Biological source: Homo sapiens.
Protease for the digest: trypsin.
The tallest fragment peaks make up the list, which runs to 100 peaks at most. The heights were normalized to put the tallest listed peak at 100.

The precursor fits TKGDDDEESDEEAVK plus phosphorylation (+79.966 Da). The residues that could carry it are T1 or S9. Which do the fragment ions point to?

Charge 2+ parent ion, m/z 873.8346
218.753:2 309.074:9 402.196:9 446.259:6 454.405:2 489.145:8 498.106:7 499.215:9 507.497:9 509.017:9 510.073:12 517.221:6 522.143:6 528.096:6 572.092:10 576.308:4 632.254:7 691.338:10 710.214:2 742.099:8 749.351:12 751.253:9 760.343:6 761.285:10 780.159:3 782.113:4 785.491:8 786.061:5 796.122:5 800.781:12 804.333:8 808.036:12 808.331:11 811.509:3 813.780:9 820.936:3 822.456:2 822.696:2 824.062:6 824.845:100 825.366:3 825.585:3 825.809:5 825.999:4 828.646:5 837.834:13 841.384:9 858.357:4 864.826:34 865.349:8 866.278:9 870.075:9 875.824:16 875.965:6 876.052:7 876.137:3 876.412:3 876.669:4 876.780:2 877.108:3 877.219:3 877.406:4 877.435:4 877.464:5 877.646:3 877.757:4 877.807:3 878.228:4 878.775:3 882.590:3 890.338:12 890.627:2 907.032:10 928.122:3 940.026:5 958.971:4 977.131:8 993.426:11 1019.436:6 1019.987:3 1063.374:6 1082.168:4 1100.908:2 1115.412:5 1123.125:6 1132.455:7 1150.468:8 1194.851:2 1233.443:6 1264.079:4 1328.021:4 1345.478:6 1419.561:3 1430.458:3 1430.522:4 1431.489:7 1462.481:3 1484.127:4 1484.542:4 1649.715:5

S9 carries the modification: TKGDDDEES[+79.9663]DEEAVK. b(4)+ at 402.196, b(7)+ at 761.285 and b(8)+ at 890.338 can be explained by S9 but not by T1.

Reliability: secure, 99%
Assignments: b(4)+ = 402.196, y(4)+ = 446.259, DDEE internal = 489.145, b(5)-H2O+ = 499.215, b(5)+ = 517.221, b(6)+ = 632.254, b(13)++ = 751.253, b(7)+ = 761.285, b(14)++ = 800.781, precursor-H3PO4++ = 824.845, precursor-H2O++ = 864.826, b(8)+ = 890.338, y(9)+ = 1115.412, y(10)-H3PO4+ = 1132.455, y(11)+ = 1345.478, y(13)-H3PO4+ = 1419.561, b(12)+ = 1430.458